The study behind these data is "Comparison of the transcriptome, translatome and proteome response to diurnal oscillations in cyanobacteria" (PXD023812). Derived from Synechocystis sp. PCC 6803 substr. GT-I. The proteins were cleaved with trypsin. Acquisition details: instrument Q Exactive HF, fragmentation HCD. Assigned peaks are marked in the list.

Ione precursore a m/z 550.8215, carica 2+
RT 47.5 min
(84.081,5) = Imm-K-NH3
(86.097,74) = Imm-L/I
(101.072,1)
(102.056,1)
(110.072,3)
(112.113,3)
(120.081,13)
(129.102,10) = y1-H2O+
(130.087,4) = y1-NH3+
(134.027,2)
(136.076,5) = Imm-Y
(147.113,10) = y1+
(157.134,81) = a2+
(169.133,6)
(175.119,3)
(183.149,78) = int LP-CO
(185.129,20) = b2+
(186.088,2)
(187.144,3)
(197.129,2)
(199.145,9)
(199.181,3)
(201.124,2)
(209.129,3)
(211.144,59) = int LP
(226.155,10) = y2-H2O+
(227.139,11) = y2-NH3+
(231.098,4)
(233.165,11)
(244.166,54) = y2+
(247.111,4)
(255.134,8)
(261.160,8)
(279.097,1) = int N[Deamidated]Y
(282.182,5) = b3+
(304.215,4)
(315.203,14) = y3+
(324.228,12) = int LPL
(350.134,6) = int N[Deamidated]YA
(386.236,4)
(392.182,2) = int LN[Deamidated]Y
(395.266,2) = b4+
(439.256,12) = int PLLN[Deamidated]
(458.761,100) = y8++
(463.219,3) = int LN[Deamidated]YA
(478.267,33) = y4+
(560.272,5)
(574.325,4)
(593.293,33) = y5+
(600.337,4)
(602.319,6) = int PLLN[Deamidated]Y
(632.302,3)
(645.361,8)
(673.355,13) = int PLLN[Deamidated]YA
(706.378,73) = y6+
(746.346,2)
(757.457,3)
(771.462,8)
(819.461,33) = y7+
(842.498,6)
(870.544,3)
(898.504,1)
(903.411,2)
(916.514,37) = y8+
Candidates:
  ALPLLN[Deamidated]YAPK - 0.99
Formula: C53H85N11O14; Calculated mass: 1099.6277 Da; Precursor error: +0.6 ppm; Intensity explained: 85%; From protein: Phycobilisome rod-core linker polypeptide CpcG (cpcG, P73093); Residues: 2-11; Neutral mass: 1099.628 Da; Stretches of unproven order: A1-L2